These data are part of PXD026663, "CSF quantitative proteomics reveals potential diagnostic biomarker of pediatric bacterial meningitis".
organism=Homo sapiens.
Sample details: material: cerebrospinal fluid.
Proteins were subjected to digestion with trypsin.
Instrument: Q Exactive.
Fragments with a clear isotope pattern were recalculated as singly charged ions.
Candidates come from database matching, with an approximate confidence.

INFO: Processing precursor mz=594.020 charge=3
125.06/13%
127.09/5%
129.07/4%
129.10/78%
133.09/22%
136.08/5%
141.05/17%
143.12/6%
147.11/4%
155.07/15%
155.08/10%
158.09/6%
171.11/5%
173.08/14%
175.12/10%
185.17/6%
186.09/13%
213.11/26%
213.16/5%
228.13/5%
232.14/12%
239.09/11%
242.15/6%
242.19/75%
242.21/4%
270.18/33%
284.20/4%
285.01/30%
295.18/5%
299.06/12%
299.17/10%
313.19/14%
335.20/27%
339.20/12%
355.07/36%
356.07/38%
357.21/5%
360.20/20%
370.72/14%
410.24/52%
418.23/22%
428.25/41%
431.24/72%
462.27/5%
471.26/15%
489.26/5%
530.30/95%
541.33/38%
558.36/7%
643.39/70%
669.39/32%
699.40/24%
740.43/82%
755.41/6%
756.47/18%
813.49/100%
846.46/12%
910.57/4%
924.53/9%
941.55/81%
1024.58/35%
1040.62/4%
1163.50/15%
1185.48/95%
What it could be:
#1 [+57.0215]-VLSALQAVQGLLVAQGR 70%
#2 something else 30%
Neutral mass: 1779.038 Da
Marked peaks: [(129.10, "a1+"), (143.12, "int. AV-CO"), (158.09, "y1-NH3+"), (171.11, "int. AV"), (175.12, "y1+"), (185.17, "int. LV-CO"), (186.09, "int. QG"), (213.16, "int. LV"), (228.13, "int. VQ"), (232.14, "y2+"), (242.15, "int. LQ"), (242.19, "a2+"), (270.18, "b2+"), (284.20, "int. GLL"), (299.17, "int. QAV"), (313.19, "int. ALQ"), (339.20, "b3-H2O+"), (357.21, "b3+"), (360.20, "y3+"), (410.24, "b4-H2O+"), (428.25, "b4+"), (431.24, "y4+"), (530.30, "y5+"), (541.33, "b5+"), (643.39, "y6+"), (669.39, "b6+"), (740.43, "b7+"), (756.47, "y7+"), (813.49, "y8+"), (924.53, "y9-NH3+"), (941.55, "y9+"), (1024.58, "b10+"), (1040.62, "y10+")]